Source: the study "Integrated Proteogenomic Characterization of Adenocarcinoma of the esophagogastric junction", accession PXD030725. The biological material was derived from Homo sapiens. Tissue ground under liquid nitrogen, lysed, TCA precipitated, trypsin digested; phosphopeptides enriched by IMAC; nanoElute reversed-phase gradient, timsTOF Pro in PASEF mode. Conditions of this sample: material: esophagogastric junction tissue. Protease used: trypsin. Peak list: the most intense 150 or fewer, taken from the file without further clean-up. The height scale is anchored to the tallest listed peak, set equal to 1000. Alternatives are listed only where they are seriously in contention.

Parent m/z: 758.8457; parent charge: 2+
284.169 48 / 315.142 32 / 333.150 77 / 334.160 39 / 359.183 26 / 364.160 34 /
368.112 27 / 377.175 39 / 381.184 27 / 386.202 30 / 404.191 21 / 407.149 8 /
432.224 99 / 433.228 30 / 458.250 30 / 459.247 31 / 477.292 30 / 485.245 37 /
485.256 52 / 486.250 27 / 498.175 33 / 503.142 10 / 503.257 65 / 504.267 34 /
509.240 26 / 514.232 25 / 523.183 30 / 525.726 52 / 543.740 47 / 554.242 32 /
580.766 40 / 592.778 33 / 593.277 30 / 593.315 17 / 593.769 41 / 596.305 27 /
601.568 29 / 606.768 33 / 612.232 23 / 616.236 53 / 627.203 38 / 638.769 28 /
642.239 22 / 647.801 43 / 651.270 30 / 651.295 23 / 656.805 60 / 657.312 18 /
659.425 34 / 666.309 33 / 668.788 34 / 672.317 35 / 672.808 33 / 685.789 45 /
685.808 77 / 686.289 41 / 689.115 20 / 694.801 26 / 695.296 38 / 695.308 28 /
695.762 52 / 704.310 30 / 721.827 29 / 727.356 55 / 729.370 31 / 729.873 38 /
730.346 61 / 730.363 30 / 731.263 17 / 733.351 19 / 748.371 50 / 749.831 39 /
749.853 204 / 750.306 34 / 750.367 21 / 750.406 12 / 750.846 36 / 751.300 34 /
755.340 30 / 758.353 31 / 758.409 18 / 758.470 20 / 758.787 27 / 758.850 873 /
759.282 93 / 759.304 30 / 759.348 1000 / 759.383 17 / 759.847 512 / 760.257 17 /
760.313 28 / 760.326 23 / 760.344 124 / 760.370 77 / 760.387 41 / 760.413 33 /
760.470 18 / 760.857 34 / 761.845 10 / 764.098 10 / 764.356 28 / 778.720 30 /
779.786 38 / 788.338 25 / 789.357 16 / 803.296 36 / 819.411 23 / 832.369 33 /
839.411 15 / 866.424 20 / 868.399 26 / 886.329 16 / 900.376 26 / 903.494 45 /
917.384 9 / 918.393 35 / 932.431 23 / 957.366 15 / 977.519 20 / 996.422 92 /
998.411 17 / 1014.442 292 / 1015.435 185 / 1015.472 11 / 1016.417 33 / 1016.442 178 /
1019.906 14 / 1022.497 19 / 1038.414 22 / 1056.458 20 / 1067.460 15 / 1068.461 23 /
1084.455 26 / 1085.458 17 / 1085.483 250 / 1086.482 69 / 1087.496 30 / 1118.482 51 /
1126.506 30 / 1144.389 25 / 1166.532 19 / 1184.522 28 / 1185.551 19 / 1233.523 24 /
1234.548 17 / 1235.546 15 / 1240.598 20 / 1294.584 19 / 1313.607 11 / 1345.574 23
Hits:
1. GFQVAPEHHN[+0.9840]DHK - strong, 95%
Formula: C66H93N21O21
Calculated mass: 1515.6855 Da
Mass error: -5.7 ppm
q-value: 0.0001
Source protein: Cytoplasmic aconitate hydratase (ACO1, P21399)
Protein's organism: Homo sapiens
Observed mass: 1515.677 Da
Residues whose order the peaks leave open: none
Matched peaks: [(759.348, "prec^2 iso1"), (758.850, "prec^2"), (759.847, "prec^2 iso2"), (1014.442, "y8"), (1085.483, "y9"), (749.853, "prec-H2O^2"), (432.224, "b4"), (996.422, "y8-H2O"), (333.150, "b3"), (1086.482, "y9 iso1"), (503.257, "b5"), (730.346, "y12^2"), (656.805, "y11^2"), (485.256, "b5-H2O"), (1118.482, "b10"), (284.169, "y2"), (685.789, "b12^2"), (647.801, "y11-H2O^2"), (686.289, "b12^2 iso1"), (364.160, "PEH internal"), (592.778, "y10^2"), (315.142, "b3-H2O"), (729.370, "b7"), (593.277, "y10^2 iso1"), (433.228, "b4 iso1"), (721.827, "y12-NH3^2"), (1184.522, "y10"), (381.184, "y3-H2O"), (900.376, "y7-NH3"), (788.338, "y6"), (514.232, "y4"), (1233.523, "b11"), (1068.461, "y9-NH3"), (651.295, "y5"), (866.424, "b8"), (1294.584, "y11-H2O"), (1166.532, "y10-H2O"), (657.312, "y11^2 iso1"), (1067.460, "y9-H2O"), (917.384, "y7")]